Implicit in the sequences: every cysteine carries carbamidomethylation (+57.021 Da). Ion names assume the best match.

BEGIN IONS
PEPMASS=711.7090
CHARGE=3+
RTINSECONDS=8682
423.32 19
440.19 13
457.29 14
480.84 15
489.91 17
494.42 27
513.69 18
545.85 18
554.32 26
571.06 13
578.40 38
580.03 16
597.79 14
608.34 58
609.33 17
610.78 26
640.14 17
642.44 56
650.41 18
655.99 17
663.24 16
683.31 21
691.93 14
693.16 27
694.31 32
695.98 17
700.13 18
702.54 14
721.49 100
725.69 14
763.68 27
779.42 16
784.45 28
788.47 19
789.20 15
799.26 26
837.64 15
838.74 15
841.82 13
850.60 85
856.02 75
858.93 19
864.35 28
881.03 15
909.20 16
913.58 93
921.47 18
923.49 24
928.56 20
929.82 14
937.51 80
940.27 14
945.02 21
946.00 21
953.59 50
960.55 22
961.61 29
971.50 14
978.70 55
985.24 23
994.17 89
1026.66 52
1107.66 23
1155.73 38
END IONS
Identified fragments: y3 = 423.32 | y4 = 494.42 | y5 = 608.34 | y6 = 721.49 | y7 = 850.60 | y8 = 978.70 | y8^2 = 489.91 | y9 = 1107.66 | y9^2 = 554.32 | y16^2 = 953.59 | b7 = 784.45 | b8 = 913.58 | b8^2 = 457.29 | b9 = 1026.66 | b10 = 1155.73 | b10^2 = 578.40 | b11^2 = 642.44 | b13^2 = 763.68 | b15^2 = 856.02 | b16^2 = 937.51 | b17^2 = 994.17 | y8-NH3 = 961.61 | b17-H2O^2 = 985.24 | y5 iso1 = 609.33
Call: NIDKEIAEIEQEINAYLK
Reliability: high, 99%
Lower-ranked matches: none
Modified residues: none | Elemental formula: C94H153N23O33 | Precursor error: +2.4 ppm | Intensity explained: 61% | Cleavages seen: 12 of 17 | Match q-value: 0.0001 | Source protein: site-specific DNA-methyltransferase (adenine-specific) (hsdM, A0A0H3K971) | Protein's organism: Staphylococcus aureus

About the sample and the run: Species: Staphylococcus aureus subsp. aureus str. Newman. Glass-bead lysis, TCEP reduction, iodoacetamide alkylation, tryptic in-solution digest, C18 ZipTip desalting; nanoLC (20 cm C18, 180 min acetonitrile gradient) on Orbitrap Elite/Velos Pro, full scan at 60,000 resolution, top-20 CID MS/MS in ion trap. Digestion: trypsin. The method of fragmentation was CID. Fragment masses are of low resolution, good to about 0.5 m/z.